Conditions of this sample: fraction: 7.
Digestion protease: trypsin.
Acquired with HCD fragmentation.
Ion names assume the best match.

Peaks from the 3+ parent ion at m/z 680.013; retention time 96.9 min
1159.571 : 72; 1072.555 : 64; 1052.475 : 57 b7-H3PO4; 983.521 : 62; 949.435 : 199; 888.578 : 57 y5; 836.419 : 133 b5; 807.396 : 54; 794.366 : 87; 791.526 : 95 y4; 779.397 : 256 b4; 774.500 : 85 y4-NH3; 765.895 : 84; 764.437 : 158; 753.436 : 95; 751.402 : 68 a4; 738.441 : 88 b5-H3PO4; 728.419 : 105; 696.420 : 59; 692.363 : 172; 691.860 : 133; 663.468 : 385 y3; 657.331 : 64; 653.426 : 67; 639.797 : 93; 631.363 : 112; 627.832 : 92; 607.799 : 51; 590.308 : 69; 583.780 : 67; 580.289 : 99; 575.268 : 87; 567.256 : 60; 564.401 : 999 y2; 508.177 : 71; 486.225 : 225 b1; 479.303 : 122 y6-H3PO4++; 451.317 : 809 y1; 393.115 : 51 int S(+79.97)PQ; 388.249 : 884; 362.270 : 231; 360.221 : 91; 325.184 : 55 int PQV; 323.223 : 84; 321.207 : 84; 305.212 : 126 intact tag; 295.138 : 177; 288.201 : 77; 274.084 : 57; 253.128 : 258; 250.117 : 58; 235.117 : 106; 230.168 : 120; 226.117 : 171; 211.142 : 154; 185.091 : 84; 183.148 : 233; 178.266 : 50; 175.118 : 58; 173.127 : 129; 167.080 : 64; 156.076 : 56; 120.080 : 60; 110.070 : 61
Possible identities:
1. (+304.21)-T(+79.97)PPVGM(+15.99)S(+79.97)PQVLK(+304.21) - firm
Formula: C72[13C]14H148N16[15N]4O29P2S
Matched intensity: 39%
Precursor neutral mass: 2037.017 Da
Residues whose order the peaks leave open: P2-V4, M6-S7